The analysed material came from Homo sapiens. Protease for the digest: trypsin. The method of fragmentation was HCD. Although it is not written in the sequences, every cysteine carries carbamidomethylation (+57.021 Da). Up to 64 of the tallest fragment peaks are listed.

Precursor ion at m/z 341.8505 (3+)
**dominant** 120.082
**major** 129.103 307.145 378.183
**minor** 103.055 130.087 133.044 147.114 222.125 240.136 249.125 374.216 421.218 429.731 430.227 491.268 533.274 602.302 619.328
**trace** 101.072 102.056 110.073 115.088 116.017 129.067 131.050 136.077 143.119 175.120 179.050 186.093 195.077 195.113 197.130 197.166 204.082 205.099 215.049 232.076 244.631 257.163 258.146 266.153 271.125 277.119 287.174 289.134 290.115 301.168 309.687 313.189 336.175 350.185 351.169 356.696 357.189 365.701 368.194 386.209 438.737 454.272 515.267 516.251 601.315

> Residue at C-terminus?
Lysine (K)

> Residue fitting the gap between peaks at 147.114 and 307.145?
The gap amounts to 160.031; the matching residue is cysteine (C) with carbamidomethylation at residue mass 160.031.

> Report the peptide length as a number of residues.
Residues: 8.

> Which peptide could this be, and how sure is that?
FEKQLACK 0.99

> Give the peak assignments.
101.072 is Imm-Q; 102.056 is Imm-E; 120.082 is Imm-F; 129.103 is y1-H2O; 130.087 is y1-NH3; 133.044 is Imm-C(cam); 147.114 is y1; 204.082 is AC-CO internal; 232.076 is AC internal; 240.136 is EK-H2O internal; 249.125 is a2; 257.163 is KQ internal; 258.146 is EK internal; 277.119 is b2; 289.134 is y2-H2O; 290.115 is y2-NH3; 307.145 is y2; 313.189 is QLA internal; 336.175 is precursor-NH3 3+; 365.701 is y6-NH3 2+; 374.216 is y6 2+; 378.183 is y3; 429.731 is y7-H2O 2+; 430.227 is y7-NH3 2+; 438.737 is y7 2+; 491.268 is y4; 515.267 is b4-H2O; 516.251 is b4-NH3; 533.274 is b4; 602.302 is y5-NH3; 619.328 is y5

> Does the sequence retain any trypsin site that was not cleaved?
1 altogether: after K3.

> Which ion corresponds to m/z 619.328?
m/z 619.328 is y5: the last 5 residues (QLACK), charge 1+.